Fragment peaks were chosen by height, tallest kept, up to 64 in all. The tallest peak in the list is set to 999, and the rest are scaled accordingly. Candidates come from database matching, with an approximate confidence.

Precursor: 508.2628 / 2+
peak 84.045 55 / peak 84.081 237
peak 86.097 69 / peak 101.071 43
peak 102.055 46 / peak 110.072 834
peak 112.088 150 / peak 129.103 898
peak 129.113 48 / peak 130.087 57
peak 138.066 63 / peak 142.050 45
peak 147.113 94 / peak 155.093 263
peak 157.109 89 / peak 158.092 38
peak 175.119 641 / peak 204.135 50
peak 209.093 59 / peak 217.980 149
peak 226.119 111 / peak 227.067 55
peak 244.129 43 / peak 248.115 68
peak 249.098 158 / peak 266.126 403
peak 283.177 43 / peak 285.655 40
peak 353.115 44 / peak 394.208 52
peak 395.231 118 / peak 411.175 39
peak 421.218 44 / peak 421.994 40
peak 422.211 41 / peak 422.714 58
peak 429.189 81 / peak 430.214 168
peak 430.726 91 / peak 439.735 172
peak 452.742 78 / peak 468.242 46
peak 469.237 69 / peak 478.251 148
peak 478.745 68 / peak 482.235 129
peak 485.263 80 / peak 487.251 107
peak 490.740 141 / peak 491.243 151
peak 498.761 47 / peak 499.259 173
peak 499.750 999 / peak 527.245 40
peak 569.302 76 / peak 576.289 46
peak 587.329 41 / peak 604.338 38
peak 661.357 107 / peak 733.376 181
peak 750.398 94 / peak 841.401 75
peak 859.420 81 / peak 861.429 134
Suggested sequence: HQYQQRR
P(correct): 0.95
Modifications: none; Chemical formula: C42H66N18O12; Theoretical neutral mass: 1014.5108 Da; Precursor mass error: +0.3 ppm; Backbone bonds with an ion: 4 of 6; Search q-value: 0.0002; Protein's organism: Mus musculus; Order not fixed by the main ion series: Q4-R6
Fragment annotation:
peak 84.045 55 <imm. Q-NH3> / peak 84.081 237 <?>
peak 86.097 69 <?> / peak 101.071 43 <imm. Q>
peak 102.055 46 <?> / peak 110.072 834 <imm. H>
peak 112.088 150 <imm. R-NH3> / peak 129.103 898 <?>
peak 129.113 48 <imm. R> / peak 130.087 57 <?>
peak 138.066 63 <?> / peak 142.050 45 <?>
peak 147.113 94 <?> / peak 155.093 263 <?>
peak 157.109 89 <y1-H2O> / peak 158.092 38 <y1-NH3>
peak 175.119 641 <y1> / peak 204.135 50 <?>
peak 209.093 59 <?> / peak 217.980 149 <?>
peak 226.119 111 <?> / peak 227.067 55 <?>
peak 244.129 43 <?> / peak 248.115 68 <b2-H2O>
peak 249.098 158 <b2-NH3> / peak 266.126 403 <b2>
peak 283.177 43 <?> / peak 285.655 40 <y4-NH3++>
peak 353.115 44 <?> / peak 394.208 52 <?>
peak 395.231 118 <?> / peak 411.175 39 <b3-H2O>
peak 421.218 44 <?> / peak 421.994 40 <?>
peak 422.211 41 <?> / peak 422.714 58 <?>
peak 429.189 81 <b3> / peak 430.214 168 <?>
peak 430.726 91 <?> / peak 439.735 172 <y6++>
peak 452.742 78 <?> / peak 468.242 46 <?>
peak 469.237 69 <?> / peak 478.251 148 <?>
peak 478.745 68 <?> / peak 482.235 129 <?>
peak 485.263 80 <?> / peak 487.251 107 <?>
peak 490.740 141 <?> / peak 491.243 151 <?>
peak 498.761 47 <?> / peak 499.259 173 <precursor-H2O++>
peak 499.750 999 <precursor-NH3++> / peak 527.245 40 <?>
peak 569.302 76 <?> / peak 576.289 46 <internal-YQQR>
peak 587.329 41 <?> / peak 604.338 38 <?>
peak 661.357 107 <?> / peak 733.376 181 <y5-NH3>
peak 750.398 94 <y5> / peak 841.401 75 <b6>
peak 859.420 81 <?> / peak 861.429 134 <y6-NH3>

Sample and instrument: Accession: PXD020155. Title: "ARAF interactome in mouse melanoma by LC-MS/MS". This sample is of Mus musculus origin. NP40 lysis; anti-ARAF immunoprecipitation with protein-A magnetic beads; on-bead trypsin/LysC digestion; C18 StageTip desalting; nanoLC on a 50 cm C18 column; Q Exactive HF-X, data-dependent top-20 HCD, label-free. Protease used: trypsin. Peptides were fragmented with HCD and the spectra were recorded on Q Exactive HF-X.